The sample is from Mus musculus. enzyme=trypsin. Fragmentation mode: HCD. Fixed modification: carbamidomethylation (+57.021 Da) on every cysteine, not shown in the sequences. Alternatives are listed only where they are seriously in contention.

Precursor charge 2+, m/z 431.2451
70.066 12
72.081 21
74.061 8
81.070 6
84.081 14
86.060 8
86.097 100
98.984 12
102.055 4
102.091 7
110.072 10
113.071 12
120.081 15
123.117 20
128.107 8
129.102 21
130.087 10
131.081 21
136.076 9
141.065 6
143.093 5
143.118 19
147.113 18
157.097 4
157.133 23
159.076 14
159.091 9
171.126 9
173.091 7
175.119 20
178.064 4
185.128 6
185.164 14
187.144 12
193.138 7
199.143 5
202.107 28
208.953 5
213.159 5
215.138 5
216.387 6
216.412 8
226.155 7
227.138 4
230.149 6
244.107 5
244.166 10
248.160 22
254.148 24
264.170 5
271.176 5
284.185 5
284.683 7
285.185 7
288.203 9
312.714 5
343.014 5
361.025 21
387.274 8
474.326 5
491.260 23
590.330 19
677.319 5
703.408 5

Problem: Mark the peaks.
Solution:
mz,ion
147.113,y1
248.160,y2
491.260,y4
590.330,y5
703.408,y6
159.076,b2
129.102,y1-H2O
130.087,y1-NH3
230.149,y2-H2O
141.065,b2-H2O
254.148,b3-H2O
131.081,a2
244.166,a3
157.097,int. VG
185.164,int. LV-CO
187.144,int. TL-CO
213.159,int. LV
215.138,int. TL
244.107,int. GW
72.081,imm(V)
74.061,imm(T)
84.081,imm(K-NH3)
86.097,imm(L/I)
159.091,imm(W)

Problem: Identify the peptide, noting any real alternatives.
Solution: GTLVGWTK (confidence 99%)

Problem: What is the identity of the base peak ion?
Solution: Peak m/z 86.097 -> imm(L/I): the immonium ion of leucine or isoleucine.

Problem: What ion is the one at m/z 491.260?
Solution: The peak at m/z 491.260 belongs to y4, i.e. the last 4 residues (GWTK), charge 1+.

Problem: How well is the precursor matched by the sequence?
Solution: The m/z calculates to 431.2451, so the error is +0.1 ppm.